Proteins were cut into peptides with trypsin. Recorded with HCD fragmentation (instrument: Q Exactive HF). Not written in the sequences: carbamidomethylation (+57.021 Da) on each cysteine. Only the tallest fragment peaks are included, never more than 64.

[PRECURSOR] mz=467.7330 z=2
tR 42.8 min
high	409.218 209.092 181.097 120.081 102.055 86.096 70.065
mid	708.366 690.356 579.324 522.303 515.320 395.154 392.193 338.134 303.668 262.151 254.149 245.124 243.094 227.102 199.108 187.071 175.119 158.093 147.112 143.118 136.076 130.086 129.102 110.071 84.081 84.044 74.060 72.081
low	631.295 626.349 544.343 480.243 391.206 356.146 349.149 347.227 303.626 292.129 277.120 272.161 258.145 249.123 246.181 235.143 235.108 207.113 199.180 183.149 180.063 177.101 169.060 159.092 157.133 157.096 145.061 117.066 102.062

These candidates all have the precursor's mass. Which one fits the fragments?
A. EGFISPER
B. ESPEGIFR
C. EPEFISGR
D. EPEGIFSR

Option: D; peptide: EPEGIFSR. Matched ions (b and y): 2 for A, 1 for B, 5 for C and 8 for D.

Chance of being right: 0.99
Ion assignments: P immonium 70.065, E-H2O immonium 84.044, L/I immonium 86.096, a1+ 102.055, F immonium 120.081, y1-NH3+ 158.093, internal-EG-H2O 169.060, y1+ 175.119, internal-EG 187.071, a2+ 199.108, internal-FS-CO 207.113, b2-H2O+ 209.092, b2+ 227.102, internal-FS 235.108, y2-NH3+ 245.124, y2+ 262.151, b3-H2O+ 338.134, b3+ 356.146, y3-H2O+ 391.206, y3-NH3+ 392.193, b4-H2O+ 395.154, y3+ 409.218, y4+ 522.303, y5+ 579.324, y6-H2O+ 690.356, y6+ 708.366